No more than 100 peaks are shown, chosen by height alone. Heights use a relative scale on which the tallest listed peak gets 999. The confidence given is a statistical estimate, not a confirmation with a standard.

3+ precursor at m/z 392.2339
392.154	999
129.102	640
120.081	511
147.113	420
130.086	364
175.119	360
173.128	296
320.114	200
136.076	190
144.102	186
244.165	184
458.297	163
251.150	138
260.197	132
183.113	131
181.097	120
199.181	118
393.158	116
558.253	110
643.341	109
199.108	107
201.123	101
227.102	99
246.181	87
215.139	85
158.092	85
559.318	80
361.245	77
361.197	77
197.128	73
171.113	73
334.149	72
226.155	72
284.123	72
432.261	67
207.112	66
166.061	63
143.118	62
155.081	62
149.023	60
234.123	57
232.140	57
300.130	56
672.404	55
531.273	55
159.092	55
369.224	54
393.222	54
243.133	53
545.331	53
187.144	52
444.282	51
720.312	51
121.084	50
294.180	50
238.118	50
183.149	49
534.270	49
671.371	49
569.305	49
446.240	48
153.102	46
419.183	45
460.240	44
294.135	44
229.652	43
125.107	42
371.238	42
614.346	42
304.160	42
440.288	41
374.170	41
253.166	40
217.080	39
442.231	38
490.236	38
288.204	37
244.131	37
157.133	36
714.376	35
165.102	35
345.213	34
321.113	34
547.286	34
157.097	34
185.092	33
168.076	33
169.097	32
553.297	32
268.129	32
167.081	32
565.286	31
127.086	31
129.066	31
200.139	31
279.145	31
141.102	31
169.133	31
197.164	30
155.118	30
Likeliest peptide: KKPEFSPTLK, secure
Modifications: none
Formula: C55H91N13O15
Intensity explained: 28%
Bond coverage: 6 of 9
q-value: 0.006
Source protein: Origin recognition complex subunit 6 (Orc6, Q9WUJ8)
Residues: 201-210
Neutral mass: 1173.680 Da
Order taken from the database: P3-F5
Fragment ions: 129.102 [b2^2], 120.081 [imm. F], 147.113 [y1], 130.086 [y1-NH3], 458.297 [y4], 260.197 [y2], 558.253 [PEFSP internal], 361.245 [y3], 545.331 [y5], 121.084 [imm. F+i], 229.652 [y4^2], 440.288 [y4-H2O], 374.170 [PEF internal]

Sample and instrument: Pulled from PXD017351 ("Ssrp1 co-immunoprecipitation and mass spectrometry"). Origin (species): Mus musculus. Conditions of this sample: strain: E14 embryonic stem cells; material: cells; treatment: bait: 3HA-Ssrp1; extract: anti-HA immunoprecipitation. Protease for the digest: trypsin. The measurements used Q Exactive as the mass spectrometer and HCD for fragmentation.